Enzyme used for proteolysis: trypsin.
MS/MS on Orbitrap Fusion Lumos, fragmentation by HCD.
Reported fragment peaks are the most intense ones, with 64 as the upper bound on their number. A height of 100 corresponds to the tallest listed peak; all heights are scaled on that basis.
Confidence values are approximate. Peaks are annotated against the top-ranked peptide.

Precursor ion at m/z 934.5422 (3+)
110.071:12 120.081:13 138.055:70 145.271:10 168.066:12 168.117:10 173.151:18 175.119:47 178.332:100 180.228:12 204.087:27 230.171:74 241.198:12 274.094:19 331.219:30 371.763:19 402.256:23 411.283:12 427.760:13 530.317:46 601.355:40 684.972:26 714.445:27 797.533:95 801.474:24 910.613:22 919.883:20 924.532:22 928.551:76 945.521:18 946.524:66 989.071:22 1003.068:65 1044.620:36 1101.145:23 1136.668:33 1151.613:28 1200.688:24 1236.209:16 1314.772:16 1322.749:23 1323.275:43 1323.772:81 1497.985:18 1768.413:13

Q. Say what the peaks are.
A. 175.119: y1 | 230.171: intact tag | 331.219: b1 | 402.256: b2 | 530.317: b3 | 601.355: b4 | 684.972: y10 2+ | 714.445: b5 | 797.533: y7 | 801.474: b6 | 910.613: y8 | 928.551: p-H2O 3+ | 945.521: b8 | 946.524: b15 2+ | 1003.068: b16 2+ | 1044.620: y18 2+ | 1101.145: y19 2+ | 1136.668: y20 2+ | 1200.688: y21 2+ | 1236.209: y22 2+ | 1497.985: y11

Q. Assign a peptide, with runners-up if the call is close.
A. {"(tmt)-TAQALSSGSGSQETK(tmt)IPISLVLR": 0.99}